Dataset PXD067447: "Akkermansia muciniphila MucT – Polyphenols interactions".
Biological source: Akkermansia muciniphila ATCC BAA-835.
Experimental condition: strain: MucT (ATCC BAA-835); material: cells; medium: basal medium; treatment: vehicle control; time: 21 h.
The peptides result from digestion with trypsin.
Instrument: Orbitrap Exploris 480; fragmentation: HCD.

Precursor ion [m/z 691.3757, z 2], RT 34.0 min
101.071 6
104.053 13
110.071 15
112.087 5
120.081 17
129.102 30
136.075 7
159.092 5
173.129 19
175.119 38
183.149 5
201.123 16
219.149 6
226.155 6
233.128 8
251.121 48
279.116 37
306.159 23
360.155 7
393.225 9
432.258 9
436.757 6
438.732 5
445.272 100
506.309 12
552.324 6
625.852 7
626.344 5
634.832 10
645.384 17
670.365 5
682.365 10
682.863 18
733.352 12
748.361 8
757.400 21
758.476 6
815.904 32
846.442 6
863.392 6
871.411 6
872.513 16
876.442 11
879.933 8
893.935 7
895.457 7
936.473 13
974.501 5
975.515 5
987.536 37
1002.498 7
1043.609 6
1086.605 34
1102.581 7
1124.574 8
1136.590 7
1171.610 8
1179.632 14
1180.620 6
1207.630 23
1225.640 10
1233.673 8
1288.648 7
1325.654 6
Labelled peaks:
175.12  y1 +R
393.23  y3 +FA
506.31  y4 +I
445.27  y7²⁺ +NIR
552.32  y9²⁺ +VD
625.85  y10²⁺ +F
279.12  b2 +MF
876.44  b7
1136.59  b9 +IF
1207.63  b10 +A
645.38  y5-NH3
872.51  y7-NH3
436.76  y7-NH3²⁺
987.54  y8-NH3
1086.61  y9-NH3
1233.67  y10-NH3
251.12  a2
1179.63  a10
682.37  precursor-H2O²⁺
682.86  precursor-NH3²⁺
104.05  immonium M
112.09  immonium R-NH3
120.08  immonium F
Sequences that fit:
- MFVDNIRIFAR, 99%
PTMs: none; Monoisotopic mass: 1380.7336 Da; Precursor mass error: +2.3 ppm; Intensity explained: 56%; Bond coverage: 7 of 10; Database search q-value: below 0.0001; Source protein: GTPase Obg (obg, B2UQ30); Organism: Akkermansia muciniphila; Measured neutral mass: 1380.737 Da; Order not fixed by the main ion series: V3-D4, N5-R7
Probably co-isolated: KKPYPFDVFEPKWQQIWDERK (4+), giving y3 432.26, y6 846.44, y7 974.50, y9 1288.65